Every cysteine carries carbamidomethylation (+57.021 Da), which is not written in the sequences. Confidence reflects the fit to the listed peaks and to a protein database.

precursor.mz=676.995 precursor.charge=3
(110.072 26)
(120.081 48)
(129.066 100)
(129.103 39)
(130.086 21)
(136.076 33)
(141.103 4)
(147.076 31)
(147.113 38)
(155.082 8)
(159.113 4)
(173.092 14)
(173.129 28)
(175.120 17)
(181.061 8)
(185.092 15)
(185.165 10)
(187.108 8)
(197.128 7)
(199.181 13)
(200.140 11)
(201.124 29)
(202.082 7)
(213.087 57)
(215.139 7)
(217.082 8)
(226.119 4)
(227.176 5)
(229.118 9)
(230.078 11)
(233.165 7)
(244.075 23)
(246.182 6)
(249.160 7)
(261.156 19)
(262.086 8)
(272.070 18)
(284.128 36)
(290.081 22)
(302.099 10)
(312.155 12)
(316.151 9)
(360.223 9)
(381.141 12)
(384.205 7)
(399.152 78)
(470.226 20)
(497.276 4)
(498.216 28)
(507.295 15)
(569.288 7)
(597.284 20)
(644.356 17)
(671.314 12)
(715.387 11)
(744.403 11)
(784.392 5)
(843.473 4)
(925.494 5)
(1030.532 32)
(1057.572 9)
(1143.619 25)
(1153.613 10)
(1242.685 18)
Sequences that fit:
  ECPDADVVISDLAHFVNK, probability 99%
PTMs: only the fixed ones
Calculated monoisotopic mass: 2027.9622 Da
Explained intensity: 42%
Backbone bonds with an ion: 10 of 17
Protein's organism: Spodoptera frugiperda
Residues whose order the peaks leave open: E1-C2, P3-V7, S10-L12
Matched peaks: internal-PDAD 399.152, F immonium 120.081, y1-H2O 129.103, y1 147.113, y9 1030.532, H immonium 110.072, y10 1143.619, b2 290.081, y1-NH3 130.086, y2 261.156, b2-H2O 272.070, y11 1242.685, y5 644.356, y4 507.295, precursor-NH3^3 671.314, y6 715.387, internal-DAD 302.099, y3 360.223, internal-ISD 316.151, a2 262.086, internal-HFV 384.205, y8-H2O 925.494

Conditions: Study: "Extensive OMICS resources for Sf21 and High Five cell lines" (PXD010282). The study covers Spodoptera frugiperda and Trichoplusia ni. Sample details: strain: Sf21; material: cells; extract: tryptic peptides, high pH reversed-phase prefractionated; method: MaxQuant Andromeda peak list, HCD FTMS. The enzyme used for digestion was trypsin. Multiply charged fragments may be listed at their singly charged m/z, since the data were charge-deconvoluted.